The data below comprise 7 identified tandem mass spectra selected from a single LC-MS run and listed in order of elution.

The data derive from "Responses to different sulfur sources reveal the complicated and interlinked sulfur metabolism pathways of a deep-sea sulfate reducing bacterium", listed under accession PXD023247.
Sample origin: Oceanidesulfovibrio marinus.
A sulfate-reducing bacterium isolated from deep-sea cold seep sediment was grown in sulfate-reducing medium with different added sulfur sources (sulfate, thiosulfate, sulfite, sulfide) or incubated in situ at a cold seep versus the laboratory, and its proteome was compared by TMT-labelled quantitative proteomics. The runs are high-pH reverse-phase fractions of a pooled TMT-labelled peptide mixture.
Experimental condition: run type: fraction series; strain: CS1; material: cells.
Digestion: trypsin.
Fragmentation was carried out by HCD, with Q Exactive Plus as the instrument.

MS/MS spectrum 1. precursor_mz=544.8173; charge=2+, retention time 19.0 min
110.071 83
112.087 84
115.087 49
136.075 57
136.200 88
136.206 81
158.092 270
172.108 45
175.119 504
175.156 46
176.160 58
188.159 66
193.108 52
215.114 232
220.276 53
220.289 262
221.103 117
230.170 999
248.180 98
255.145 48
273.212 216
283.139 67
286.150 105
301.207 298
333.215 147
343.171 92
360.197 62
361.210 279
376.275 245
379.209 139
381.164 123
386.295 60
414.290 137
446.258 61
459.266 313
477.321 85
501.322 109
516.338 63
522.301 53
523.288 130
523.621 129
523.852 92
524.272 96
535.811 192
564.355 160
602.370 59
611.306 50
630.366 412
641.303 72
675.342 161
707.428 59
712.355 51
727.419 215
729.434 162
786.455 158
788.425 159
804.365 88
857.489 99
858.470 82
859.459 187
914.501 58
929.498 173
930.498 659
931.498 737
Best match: [TMT6plex]-ALSEVGAGR - confident
PTMs: a TMT 6/10/11-plex tag on the N-terminus; Precursor mass error: +1.1 ppm
Fragment assignments:
110.071 83 none
112.087 84 imm(R-NH3)
115.087 49 none
136.075 57 none
136.200 88 none
136.206 81 none
158.092 270 y1-NH3
172.108 45 none
175.119 504 y1
175.156 46 none
176.160 58 none
188.159 66 none
193.108 52 none
215.114 232 y2-NH3
220.276 53 none
220.289 262 none
221.103 117 none
230.170 999 tag ion
248.180 98 none
255.145 48 none
273.212 216 a1
283.139 67 none
286.150 105 y3-NH3
301.207 298 b1
333.215 147 none
343.171 92 y4-NH3
360.197 62 y4
361.210 279 none
376.275 245 none
379.209 139 none
381.164 123 none
386.295 60 a2
414.290 137 b2
446.258 61 none
459.266 313 y5
477.321 85 none
501.322 109 b3
516.338 63 none
522.301 53 none
523.288 130 none
523.621 129 none
523.852 92 none
524.272 96 none
535.811 192 precursor-H2O^2
564.355 160 none
602.370 59 a4
611.306 50 none
630.366 412 b4
641.303 72 none
675.342 161 y7
707.428 59 none
712.355 51 none
727.419 215 none
729.434 162 b5
786.455 158 b6
788.425 159 y8
804.365 88 none
857.489 99 b7
858.470 82 none
859.459 187 none
914.501 58 none
929.498 173 none
930.498 659 none
931.498 737 none

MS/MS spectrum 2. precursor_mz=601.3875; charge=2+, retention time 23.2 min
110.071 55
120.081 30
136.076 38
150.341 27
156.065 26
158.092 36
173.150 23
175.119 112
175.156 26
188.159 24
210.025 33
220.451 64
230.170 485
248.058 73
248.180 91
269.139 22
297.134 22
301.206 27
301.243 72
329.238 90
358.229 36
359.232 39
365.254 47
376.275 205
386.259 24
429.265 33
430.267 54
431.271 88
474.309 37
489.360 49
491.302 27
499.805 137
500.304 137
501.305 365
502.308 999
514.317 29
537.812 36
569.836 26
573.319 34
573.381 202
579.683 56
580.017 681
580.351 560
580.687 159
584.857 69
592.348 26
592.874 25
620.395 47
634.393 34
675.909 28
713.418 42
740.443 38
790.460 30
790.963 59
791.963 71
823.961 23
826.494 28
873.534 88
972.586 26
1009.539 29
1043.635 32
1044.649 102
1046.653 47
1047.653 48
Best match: [TMT6plex]-VGGAAQIK[TMT6plex] - probable
PTMs: a TMT 6/10/11-plex tag on the N-terminus and a TMT 6/10/11-plex tag on K8; Precursor mass error: +0.7 ppm
Fragment assignments:
110.071 55 none
120.081 30 none
136.076 38 none
150.341 27 none
156.065 26 none
158.092 36 none
173.150 23 none
175.119 112 none
175.156 26 none
188.159 24 none
210.025 33 none
220.451 64 none
230.170 485 tag ion
248.058 73 none
248.180 91 none
269.139 22 none
297.134 22 none
301.206 27 none
301.243 72 a1
329.238 90 b1
358.229 36 none
359.232 39 none
365.254 47 none
376.275 205 y1
386.259 24 b2
429.265 33 none
430.267 54 none
431.271 88 none
474.309 37 none
489.360 49 y2
491.302 27 none
499.805 137 none
500.304 137 none
501.305 365 none
502.308 999 none
514.317 29 b4
537.812 36 none
569.836 26 none
573.319 34 none
573.381 202 none
579.683 56 none
580.017 681 none
580.351 560 none
580.687 159 none
584.857 69 none
592.348 26 none
592.874 25 precursor-NH3^2
620.395 47 none
634.393 34 none
675.909 28 none
713.418 42 b6
740.443 38 none
790.460 30 none
790.963 59 none
791.963 71 none
823.961 23 none
826.494 28 b7
873.534 88 y7
972.586 26 none
1009.539 29 none
1043.635 32 none
1044.649 102 none
1046.653 47 none
1047.653 48 none

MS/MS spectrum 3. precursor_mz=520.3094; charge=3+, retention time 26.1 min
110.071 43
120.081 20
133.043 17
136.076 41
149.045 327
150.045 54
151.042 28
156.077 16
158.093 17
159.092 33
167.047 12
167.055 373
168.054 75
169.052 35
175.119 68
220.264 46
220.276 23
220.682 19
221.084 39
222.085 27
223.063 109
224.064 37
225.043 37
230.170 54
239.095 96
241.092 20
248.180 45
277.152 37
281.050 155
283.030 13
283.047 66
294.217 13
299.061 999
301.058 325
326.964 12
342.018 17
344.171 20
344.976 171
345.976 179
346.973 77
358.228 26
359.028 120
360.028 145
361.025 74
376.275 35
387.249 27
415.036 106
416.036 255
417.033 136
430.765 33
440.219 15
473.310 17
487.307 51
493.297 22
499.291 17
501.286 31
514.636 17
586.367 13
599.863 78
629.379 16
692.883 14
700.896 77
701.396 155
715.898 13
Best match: [TMT6plex]-K[TMT6plex]GESLPQWR - probable
PTMs: a TMT 6/10/11-plex tag on the N-terminus and a TMT 6/10/11-plex tag on K1; Precursor mass error: +2.0 ppm
Fragment assignments:
110.071 43 none
120.081 20 none
133.043 17 none
136.076 41 none
149.045 327 none
150.045 54 none
151.042 28 none
156.077 16 none
158.093 17 y1-NH3
159.092 33 imm(W)
167.047 12 none
167.055 373 none
168.054 75 none
169.052 35 none
175.119 68 y1
220.264 46 none
220.276 23 none
220.682 19 none
221.084 39 none
222.085 27 none
223.063 109 none
224.064 37 none
225.043 37 none
230.170 54 tag ion
239.095 96 none
241.092 20 none
248.180 45 none
277.152 37 none
281.050 155 none
283.030 13 none
283.047 66 none
294.217 13 b1^2
299.061 999 none
301.058 325 none
326.964 12 none
342.018 17 none
344.171 20 y2-NH3
344.976 171 none
345.976 179 none
346.973 77 none
358.228 26 none
359.028 120 none
360.028 145 none
361.025 74 none
376.275 35 none
387.249 27 b3^2
415.036 106 none
416.036 255 none
417.033 136 none
430.765 33 b4^2
440.219 15 none
473.310 17 none
487.307 51 b5^2
493.297 22 none
499.291 17 none
501.286 31 none
514.636 17 precursor-NH3^3
586.367 13 none
599.863 78 b7^2
629.379 16 none
692.883 14 none
700.896 77 none
701.396 155 none
715.898 13 none

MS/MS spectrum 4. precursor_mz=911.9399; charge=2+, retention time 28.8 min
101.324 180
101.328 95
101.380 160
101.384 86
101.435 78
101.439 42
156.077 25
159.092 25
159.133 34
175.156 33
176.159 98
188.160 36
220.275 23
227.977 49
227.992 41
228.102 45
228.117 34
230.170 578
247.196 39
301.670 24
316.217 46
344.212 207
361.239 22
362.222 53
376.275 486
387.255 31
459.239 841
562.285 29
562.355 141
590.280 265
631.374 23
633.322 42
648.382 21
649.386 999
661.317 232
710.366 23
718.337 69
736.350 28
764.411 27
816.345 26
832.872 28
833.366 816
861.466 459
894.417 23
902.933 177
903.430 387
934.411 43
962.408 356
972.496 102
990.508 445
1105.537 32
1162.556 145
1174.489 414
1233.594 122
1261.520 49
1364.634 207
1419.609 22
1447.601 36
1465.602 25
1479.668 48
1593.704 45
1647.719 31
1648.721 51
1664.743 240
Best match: [TMT6plex]-NDMAGDEPDSWK[TMT6plex] - confident
PTMs: a TMT 6/10/11-plex tag on the N-terminus and a TMT 6/10/11-plex tag on K12; Precursor mass error: +2.4 ppm
Fragment assignments:
101.324 180 none
101.328 95 none
101.380 160 none
101.384 86 none
101.435 78 none
101.439 42 none
156.077 25 none
159.092 25 imm(W)
159.133 34 none
175.156 33 none
176.159 98 none
188.160 36 none
220.275 23 none
227.977 49 none
227.992 41 none
228.102 45 none
228.117 34 none
230.170 578 tag ion
247.196 39 none
301.670 24 none
316.217 46 a1
344.212 207 b1
361.239 22 none
362.222 53 none
376.275 486 y1
387.255 31 none
459.239 841 b2
562.285 29 a3
562.355 141 y2
590.280 265 b3
631.374 23 y3-H2O
633.322 42 a4
648.382 21 none
649.386 999 y3
661.317 232 b4
710.366 23 none
718.337 69 b5
736.350 28 none
764.411 27 y4
816.345 26 b6-NH3
832.872 28 none
833.366 816 b6
861.466 459 y5
894.417 23 none
902.933 177 precursor-H2O^2
903.430 387 precursor-NH3^2
934.411 43 a7
962.408 356 b7
972.496 102 y6-H2O
990.508 445 y6
1105.537 32 y7
1162.556 145 y8
1174.489 414 b9
1233.594 122 y9
1261.520 49 b10
1364.634 207 y10
1419.609 22 a11
1447.601 36 b11
1465.602 25 none
1479.668 48 y11
1593.704 45 none
1647.719 31 none
1648.721 51 none
1664.743 240 none

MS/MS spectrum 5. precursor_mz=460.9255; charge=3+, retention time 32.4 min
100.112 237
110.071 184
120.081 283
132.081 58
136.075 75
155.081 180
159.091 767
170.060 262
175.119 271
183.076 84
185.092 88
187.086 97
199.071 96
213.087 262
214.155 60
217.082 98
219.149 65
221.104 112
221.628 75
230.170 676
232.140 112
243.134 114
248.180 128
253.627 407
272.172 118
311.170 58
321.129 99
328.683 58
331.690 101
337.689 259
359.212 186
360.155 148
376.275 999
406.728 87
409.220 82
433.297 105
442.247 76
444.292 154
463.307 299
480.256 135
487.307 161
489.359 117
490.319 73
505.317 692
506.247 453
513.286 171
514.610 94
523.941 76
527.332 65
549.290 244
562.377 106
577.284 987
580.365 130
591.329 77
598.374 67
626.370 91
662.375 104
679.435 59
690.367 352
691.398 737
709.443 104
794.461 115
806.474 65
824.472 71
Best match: [TMT6plex]-EM[Oxidation]AIWEK[TMT6plex] - confident
PTMs: a TMT 6/10/11-plex tag on the N-terminus, oxidation on M2 and a TMT 6/10/11-plex tag on K7; Precursor mass error: +1.6 ppm
Fragment assignments:
100.112 237 none
110.071 184 none
120.081 283 none
132.081 58 none
136.075 75 none
155.081 180 none
159.091 767 imm(W)
170.060 262 none
175.119 271 none
183.076 84 none
185.092 88 none
187.086 97 none
199.071 96 none
213.087 262 none
214.155 60 none
217.082 98 none
219.149 65 none
221.104 112 none
221.628 75 none
230.170 676 tag ion
232.140 112 none
243.134 114 none
248.180 128 none
253.627 407 none
272.172 118 none
311.170 58 none
321.129 99 none
328.683 58 none
331.690 101 none
337.689 259 y3-NH3^2
359.212 186 b1
360.155 148 none
376.275 999 y1
406.728 87 none
409.220 82 none
433.297 105 none
442.247 76 b2-CH4SO
444.292 154 none
463.307 299 none
480.256 135 none
487.307 161 y2-H2O
489.359 117 none
490.319 73 none
505.317 692 y2
506.247 453 b2
513.286 171 b3-CH4SO
514.610 94 none
523.941 76 none
527.332 65 none
549.290 244 a3
562.377 106 none
577.284 987 b3
580.365 130 none
591.329 77 none
598.374 67 none
626.370 91 b4-CH4SO
662.375 104 a4
679.435 59 none
690.367 352 b4
691.398 737 y3
709.443 104 none
794.461 115 none
806.474 65 none
824.472 71 none

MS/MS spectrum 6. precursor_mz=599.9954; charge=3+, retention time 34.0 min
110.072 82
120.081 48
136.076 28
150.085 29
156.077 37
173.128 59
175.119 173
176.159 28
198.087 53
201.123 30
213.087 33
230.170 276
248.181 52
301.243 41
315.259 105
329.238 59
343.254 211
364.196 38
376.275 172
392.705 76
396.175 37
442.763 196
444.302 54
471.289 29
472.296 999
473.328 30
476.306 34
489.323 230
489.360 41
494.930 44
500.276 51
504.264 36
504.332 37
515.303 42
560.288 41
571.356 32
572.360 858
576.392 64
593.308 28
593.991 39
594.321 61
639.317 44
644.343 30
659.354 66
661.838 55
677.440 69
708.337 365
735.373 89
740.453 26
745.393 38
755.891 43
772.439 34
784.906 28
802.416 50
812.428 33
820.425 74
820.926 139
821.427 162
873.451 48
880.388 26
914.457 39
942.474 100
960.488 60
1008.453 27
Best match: [TMT6plex]-DTDM[Oxidation]TAQLTSIK[TMT6plex] - probable
PTMs: a TMT 6/10/11-plex tag on the N-terminus, oxidation on M4 and a TMT 6/10/11-plex tag on K12; Precursor mass error: +2.7 ppm
Fragment assignments:
110.072 82 none
120.081 48 none
136.076 28 none
150.085 29 none
156.077 37 none
173.128 59 none
175.119 173 none
176.159 28 none
198.087 53 none
201.123 30 none
213.087 33 none
230.170 276 tag ion
248.181 52 none
301.243 41 none
315.259 105 none
329.238 59 none
343.254 211 none
364.196 38 none
376.275 172 y1
392.705 76 none
396.175 37 none
442.763 196 none
444.302 54 none
471.289 29 none
472.296 999 none
473.328 30 none
476.306 34 none
489.323 230 none
489.360 41 y2
494.930 44 none
500.276 51 none
504.264 36 none
504.332 37 none
515.303 42 none
560.288 41 none
571.356 32 none
572.360 858 none
576.392 64 y3
593.308 28 none
593.991 39 precursor-H2O^3
594.321 61 precursor-NH3^3
639.317 44 none
644.343 30 none
659.354 66 none
661.838 55 none
677.440 69 y4
708.337 365 none
735.373 89 none
740.453 26 none
745.393 38 none
755.891 43 none
772.439 34 none
784.906 28 none
802.416 50 none
812.428 33 none
820.425 74 none
820.926 139 none
821.427 162 none
873.451 48 none
880.388 26 b6
914.457 39 none
942.474 100 none
960.488 60 none
1008.453 27 b7

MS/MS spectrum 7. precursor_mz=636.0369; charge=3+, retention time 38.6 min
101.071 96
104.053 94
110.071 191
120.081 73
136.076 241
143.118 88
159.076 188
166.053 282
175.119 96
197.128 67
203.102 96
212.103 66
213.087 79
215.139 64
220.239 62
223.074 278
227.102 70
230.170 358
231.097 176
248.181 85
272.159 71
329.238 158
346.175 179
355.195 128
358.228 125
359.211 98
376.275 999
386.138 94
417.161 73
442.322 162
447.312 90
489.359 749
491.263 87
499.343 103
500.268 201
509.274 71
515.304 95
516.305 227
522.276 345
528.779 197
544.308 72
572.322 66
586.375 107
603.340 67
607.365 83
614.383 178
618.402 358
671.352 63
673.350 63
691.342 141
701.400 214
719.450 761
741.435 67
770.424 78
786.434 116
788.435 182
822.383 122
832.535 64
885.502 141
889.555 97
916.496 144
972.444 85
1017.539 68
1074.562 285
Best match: [TMT6plex]-VLGSDSQTGITEIK[TMT6plex] - confident
PTMs: a TMT 6/10/11-plex tag on the N-terminus and a TMT 6/10/11-plex tag on K14; Precursor mass error: +3.4 ppm
Fragment assignments:
101.071 96 imm(Q)
104.053 94 none
110.071 191 none
120.081 73 none
136.076 241 none
143.118 88 none
159.076 188 internal-TG
166.053 282 none
175.119 96 none
197.128 67 internal-IT-H2O
203.102 96 internal-TE-CO
212.103 66 none
213.087 79 internal-TE-H2O
215.139 64 internal-IT
220.239 62 none
223.074 278 none
227.102 70 none
230.170 358 tag ion
231.097 176 internal-TE
248.181 85 none
272.159 71 internal-TGI
329.238 158 b1
346.175 179 none
355.195 128 none
358.228 125 none
359.211 98 none
376.275 999 y1
386.138 94 none
417.161 73 none
442.322 162 b2
447.312 90 none
489.359 749 y2
491.263 87 none
499.343 103 b3
500.268 201 none
509.274 71 none
515.304 95 none
516.305 227 none
522.276 345 none
528.779 197 none
544.308 72 none
572.322 66 none
586.375 107 b4
603.340 67 none
607.365 83 none
614.383 178 none
618.402 358 y3
671.352 63 none
673.350 63 none
691.342 141 none
701.400 214 b5
719.450 761 y4
741.435 67 none
770.424 78 b6-H2O
786.434 116 none
788.435 182 b6
822.383 122 none
832.535 64 y5
885.502 141 none
889.555 97 y6
916.496 144 b7
972.444 85 none
1017.539 68 b8
1074.562 285 b9